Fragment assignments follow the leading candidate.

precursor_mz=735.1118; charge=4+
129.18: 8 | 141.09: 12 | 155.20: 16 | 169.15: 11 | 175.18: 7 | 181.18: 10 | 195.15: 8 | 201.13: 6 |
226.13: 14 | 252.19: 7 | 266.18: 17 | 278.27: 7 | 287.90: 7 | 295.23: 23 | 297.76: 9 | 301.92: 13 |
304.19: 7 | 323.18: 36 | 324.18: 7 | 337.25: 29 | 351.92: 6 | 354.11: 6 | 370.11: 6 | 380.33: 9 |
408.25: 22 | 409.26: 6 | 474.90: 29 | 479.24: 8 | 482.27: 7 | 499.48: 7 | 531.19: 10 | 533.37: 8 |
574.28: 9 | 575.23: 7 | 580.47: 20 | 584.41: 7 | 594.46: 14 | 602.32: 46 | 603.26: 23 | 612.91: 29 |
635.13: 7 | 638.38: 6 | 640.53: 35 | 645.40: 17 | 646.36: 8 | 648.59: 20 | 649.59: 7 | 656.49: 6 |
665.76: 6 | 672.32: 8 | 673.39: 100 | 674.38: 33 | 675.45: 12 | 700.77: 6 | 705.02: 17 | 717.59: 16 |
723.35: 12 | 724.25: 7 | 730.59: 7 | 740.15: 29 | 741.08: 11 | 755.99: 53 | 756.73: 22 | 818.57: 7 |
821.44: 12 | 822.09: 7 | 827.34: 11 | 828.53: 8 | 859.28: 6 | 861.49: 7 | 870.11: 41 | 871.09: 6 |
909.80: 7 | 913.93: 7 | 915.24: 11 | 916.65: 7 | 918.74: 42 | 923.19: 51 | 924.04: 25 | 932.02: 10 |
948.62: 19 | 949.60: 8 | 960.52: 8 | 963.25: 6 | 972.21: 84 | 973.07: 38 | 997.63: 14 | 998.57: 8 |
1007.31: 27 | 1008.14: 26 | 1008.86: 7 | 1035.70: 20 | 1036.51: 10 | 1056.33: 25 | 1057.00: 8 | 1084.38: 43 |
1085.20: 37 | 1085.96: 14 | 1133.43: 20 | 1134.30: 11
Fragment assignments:
175.18: y1
195.15: b2
266.18: b3
301.92: b7^2
304.19: y2
337.25: b8^2
499.48: y8^2
531.19: b6
574.28: a7
594.46: b14-H2O^2
602.32: b7
645.40: a8
648.59: y16^3
673.39: b8
674.38: b8 13C
740.15: y12^2
755.99: y20^3
827.34: b10
923.19: y16-H3PO4^2 or y15^2
972.21: y16^2
997.63: y8
998.57: y8 13C
1007.31: y18-H3PO4^2 or y17^2
1035.70: y19-H3PO4^2
1056.33: y18^2
1084.38: y19^2 or y20-H3PO4^2
1133.43: y20^2
Ranked matches:
1) GHAPPAAAPGPAPLSS[+79.9663]PVREPPQLEEER (confidence 0.80)
2) GHAPPAAAPGPAPLS[+79.9663]SPVREPPQLEEER (confidence 0.20)
Protein: Transmembrane protein 163 (TMEM163, Q8TC26)
Species: Homo sapiens

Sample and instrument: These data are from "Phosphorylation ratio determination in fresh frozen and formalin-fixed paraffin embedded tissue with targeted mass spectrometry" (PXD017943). The sample was taken from Homo sapiens. Experimental condition: material: fresh frozen brain tissue; clinical group: normal brain. Instrument of acquisition: Orbitrap Fusion Lumos. Fragment masses are of low resolution, good to about 0.5 m/z.